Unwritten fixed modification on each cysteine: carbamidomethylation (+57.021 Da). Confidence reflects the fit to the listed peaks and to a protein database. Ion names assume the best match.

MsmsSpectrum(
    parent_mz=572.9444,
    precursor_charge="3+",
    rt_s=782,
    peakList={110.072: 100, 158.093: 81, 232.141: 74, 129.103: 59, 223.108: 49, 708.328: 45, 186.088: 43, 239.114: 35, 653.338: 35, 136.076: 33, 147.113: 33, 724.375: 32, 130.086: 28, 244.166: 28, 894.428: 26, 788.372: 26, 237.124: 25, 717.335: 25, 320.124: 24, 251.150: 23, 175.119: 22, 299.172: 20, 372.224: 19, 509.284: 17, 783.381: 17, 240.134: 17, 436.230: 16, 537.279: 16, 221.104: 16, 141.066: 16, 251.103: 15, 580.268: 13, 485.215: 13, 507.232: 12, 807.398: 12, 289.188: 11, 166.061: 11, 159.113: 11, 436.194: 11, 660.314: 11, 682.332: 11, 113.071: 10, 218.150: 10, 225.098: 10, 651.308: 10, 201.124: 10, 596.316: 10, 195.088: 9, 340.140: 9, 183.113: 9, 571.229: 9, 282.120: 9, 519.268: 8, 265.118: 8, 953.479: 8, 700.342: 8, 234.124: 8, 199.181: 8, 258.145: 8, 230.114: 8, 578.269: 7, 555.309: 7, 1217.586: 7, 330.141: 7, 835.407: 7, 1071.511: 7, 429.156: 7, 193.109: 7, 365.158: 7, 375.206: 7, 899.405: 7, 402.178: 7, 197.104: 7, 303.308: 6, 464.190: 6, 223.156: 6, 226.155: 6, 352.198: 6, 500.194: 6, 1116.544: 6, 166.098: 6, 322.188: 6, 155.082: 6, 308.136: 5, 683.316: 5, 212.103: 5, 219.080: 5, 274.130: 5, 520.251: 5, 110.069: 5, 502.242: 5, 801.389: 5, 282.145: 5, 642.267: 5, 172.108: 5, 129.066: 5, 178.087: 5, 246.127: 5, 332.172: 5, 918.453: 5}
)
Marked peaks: 110.07 Imm-H, 129.10 y1-H2O, 130.09 y1-NH3, 136.08 Imm-Y, 147.11 y1, 158.09 a2, 186.09 b2, 201.12 y2-NH3, 218.15 y2, 282.12 internal GSH, 282.15 b3-NH3, 289.19 y3, 299.17 b3, 322.19 internal AIH, 352.20 internal IHT, 372.22 y4-CH4SO, 402.18 internal HTY, 429.16 internal GSHM[Oxidation], 436.23 b4, 509.28 a5, 519.27 b5-H2O, 520.25 b5-NH3, 537.28 b5, 596.32 y6-CH4SO, 653.34 y7-CH4SO, 660.31 y6, 682.33 b6-H2O, 683.32 b6-NH3, 700.34 b6, 717.34 y7, 724.38 y8-CH4SO, 783.38 b7-H2O, 788.37 y8, 801.39 b7, 899.41 y9-NH3, 953.48 y10-CH4SO, 1116.54 y11-CH4SO, 1217.59 y12-CH4SO
Peptide: NAIHTYTQAGSHM[Oxidation]AAK
Probability correct: 98%
Mods: oxidation on M13 | Formula: C72H113N23O24S | Theoretical neutral mass: 1715.8050 Da | Precursor error: +3.7 ppm | Matched intensity: 50% | Neutral mass: 1715.811 Da | Residues whose order the peaks leave open: N1-A2, S11-M13
Likely also present: SYSVGASGSSSR, 2+, precursor 572.77. Ions: 175.12 y1, 251.10 b2, 580.27 y6, 651.31 y7, 708.33 y8, 807.40 y9, 894.43 y10

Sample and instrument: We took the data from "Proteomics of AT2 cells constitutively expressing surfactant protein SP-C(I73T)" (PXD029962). The analysed material came from Mus musculus. The sample: strain: C57BL/6J; material: isolated lung alveolar type 2 cells; genotype: wild type (WT/CreERT). Protein digestion was performed with trypsin. Spectra were recorded on Q Exactive HF using HCD fragmentation.